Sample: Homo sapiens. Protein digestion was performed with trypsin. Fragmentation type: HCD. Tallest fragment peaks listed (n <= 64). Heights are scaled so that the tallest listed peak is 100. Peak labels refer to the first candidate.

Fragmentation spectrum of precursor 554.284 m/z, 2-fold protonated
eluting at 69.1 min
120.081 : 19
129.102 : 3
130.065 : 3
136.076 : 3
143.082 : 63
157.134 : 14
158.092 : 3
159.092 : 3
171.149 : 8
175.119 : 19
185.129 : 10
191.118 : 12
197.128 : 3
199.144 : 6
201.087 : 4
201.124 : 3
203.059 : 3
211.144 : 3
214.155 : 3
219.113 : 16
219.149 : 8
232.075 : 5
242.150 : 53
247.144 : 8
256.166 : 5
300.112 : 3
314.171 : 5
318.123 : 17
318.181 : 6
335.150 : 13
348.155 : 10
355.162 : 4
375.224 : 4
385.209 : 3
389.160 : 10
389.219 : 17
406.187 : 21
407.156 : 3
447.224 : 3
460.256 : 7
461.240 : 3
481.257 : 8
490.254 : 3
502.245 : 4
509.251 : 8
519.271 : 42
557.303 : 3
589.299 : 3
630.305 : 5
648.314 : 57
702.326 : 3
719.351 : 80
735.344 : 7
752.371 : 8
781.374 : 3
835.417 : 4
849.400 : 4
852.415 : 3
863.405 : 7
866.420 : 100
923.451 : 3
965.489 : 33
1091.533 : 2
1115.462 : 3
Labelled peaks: y1 at 175.119 | y2 at 335.150 | y3 at 406.187 | y4 at 519.271 | y5 at 648.314 | y6 at 719.351 | y7 at 866.420 | y8 at 965.489 | b1 at 143.082 | b2 at 242.150 | b3 at 389.219 | b4 at 460.256 | b5 at 589.299 | y1-NH3 at 158.092 | y2-NH3 at 318.123 | y3-NH3 at 389.160 | y4-NH3 at 502.245 | y5-H2O at 630.305 | y6-NH3 at 702.326 | y7-NH3 at 849.400 | a2 at 214.155 | int LA-CO at 157.134 | int LA at 185.129 | int FA-CO at 191.118 | int AE at 201.087 | int FA at 219.113 | int VF-CO at 219.149 | int AC(cam) at 232.075 | int VF at 247.144 | int AEL at 314.171 | int VFA at 318.181 | int FAE at 348.155 | int AELA at 385.209 | int VFAE at 447.224 | int FAEL at 461.240 | immonium F at 120.081
Sequences that fit:
  (carb)-VVFAELAC(cam)R (confidence 0.99)
Formula: C48H78N14O14S | Share of listed intensity explained: 85% | Bond coverage: 8 of 8 | Source protein: ATP-binding cassette sub-family F member 1 (ABCF1, Q8NE71) | Position in protein: 751-759